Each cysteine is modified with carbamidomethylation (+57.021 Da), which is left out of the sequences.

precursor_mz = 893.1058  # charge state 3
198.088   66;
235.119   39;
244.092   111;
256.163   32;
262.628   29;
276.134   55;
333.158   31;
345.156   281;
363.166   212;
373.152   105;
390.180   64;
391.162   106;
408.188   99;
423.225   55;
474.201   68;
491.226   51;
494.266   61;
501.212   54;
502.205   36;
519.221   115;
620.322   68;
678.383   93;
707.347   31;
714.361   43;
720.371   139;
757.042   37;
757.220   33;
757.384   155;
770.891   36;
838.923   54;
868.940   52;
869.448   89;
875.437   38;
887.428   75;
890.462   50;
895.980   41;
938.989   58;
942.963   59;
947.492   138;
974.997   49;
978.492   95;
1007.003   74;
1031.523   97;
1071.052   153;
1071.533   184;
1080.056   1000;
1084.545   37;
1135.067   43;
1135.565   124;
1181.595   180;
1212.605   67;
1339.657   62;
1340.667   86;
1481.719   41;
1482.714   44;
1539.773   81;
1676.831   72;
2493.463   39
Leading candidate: EGGFQPGGASLHSIGTPHGPDALAFEK
Match probability: 0.99
Could also be: -
Modifications: none
Molecular formula: C119H177N33O38
Bonds covered: 16 of 26
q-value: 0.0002
From protein: Homogentisate 1,2-dioxygenase (RvY_02926-1, A0A1D1UPS2)
Residues: 356-382
Taxon: Ramazzottius varieornatus
Stretches of unproven order: E1-G3, G7-A9, S10-L11, S13-I14, G15-T16, A22-L23, F25-K27
Explained peaks:
423.225: y3
494.266: y4
678.383: y6
890.462: y8
947.492: y9
1084.545: y10
1181.595: y11
1339.657: y13
1539.773: y15
1676.831: y16
838.923: y16²⁺
938.989: y18²⁺
1031.523: y21²⁺
1080.056: y22²⁺
244.092: b3
391.162: b4
519.221: b5
942.963: b20²⁺
1071.052: y22-H2O²⁺
1071.533: y22-NH3²⁺
1135.067: y23-H2O²⁺
1135.565: y23-NH3²⁺
373.152: b4-H2O
501.212: b5-H2O
363.166: a4
491.226: a5
887.428: precursor-NH3³⁺
235.119: internal PH
276.134: internal FQ
333.158: internal GFQ
390.180: internal GGFQ
1340.667: y13 iso1

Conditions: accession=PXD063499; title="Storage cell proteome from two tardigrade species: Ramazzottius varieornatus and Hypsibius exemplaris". Species in the dataset: Ramazzottius varieornatus and Hypsibius exemplaris. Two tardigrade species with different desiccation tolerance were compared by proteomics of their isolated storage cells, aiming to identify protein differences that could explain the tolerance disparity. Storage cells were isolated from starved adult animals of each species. Sample conditions: material: storage cells; treatment: starved 48 h. The proteins had been digested by trypsin. The measurements used Orbitrap Exploris 480 as the mass spectrometer and HCD for fragmentation.